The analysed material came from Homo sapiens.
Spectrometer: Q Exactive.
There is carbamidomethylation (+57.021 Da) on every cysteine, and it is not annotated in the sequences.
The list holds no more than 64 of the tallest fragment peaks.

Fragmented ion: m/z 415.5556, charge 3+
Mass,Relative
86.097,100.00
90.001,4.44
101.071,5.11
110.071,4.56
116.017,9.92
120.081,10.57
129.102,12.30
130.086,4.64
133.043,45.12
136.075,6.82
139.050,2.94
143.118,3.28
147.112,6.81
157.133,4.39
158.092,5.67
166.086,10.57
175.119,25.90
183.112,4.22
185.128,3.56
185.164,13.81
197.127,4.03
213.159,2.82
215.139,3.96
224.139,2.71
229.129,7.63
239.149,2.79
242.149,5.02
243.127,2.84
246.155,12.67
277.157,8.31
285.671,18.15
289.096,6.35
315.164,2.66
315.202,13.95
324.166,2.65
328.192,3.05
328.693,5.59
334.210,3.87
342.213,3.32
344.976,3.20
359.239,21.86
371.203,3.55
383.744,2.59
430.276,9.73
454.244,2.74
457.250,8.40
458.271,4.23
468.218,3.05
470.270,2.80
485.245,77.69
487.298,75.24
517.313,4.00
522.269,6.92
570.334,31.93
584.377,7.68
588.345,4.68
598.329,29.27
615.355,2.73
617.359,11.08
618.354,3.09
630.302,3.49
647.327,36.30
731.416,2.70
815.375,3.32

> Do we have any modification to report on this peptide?
No, nothing to report.

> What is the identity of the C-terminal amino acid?
Arginine, R.

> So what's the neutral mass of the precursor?
With 1.00728 as the proton mass, (m/z − 1.00728) × 3 = 1243.645 Da.

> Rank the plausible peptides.
1) VRDNICGALAR (99%)

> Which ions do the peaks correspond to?
86.097 → imm(L/I)
120.081 → b2-NH3++
133.043 → imm(C(cam))
157.133 → int AL-CO
158.092 → y1-NH3
175.119 → y1
185.128 → int AL
229.129 → y2-NH3
239.149 → b2-NH3
242.149 → int GAL
243.127 → b4++
246.155 → y2
289.096 → int CGA
324.166 → y6++
342.213 → y3-NH3
359.239 → y3
371.203 → b3
430.276 → y4
457.250 → a4
468.218 → b4-NH3
470.270 → y5-NH3
485.245 → b4
487.298 → y5
570.334 → a5
598.329 → b5
630.302 → y6-NH3
647.327 → y6
815.375 → b7

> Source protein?
Importin-4 (IPO4, Q8TEX9), residues 957 to 967.

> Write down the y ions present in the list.
y1, y2, y3, y4, y5 and y6.

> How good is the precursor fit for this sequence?
Error -0.5 ppm vs. calculated m/z 415.5558.

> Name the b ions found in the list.
b3, b4, b5 and b7.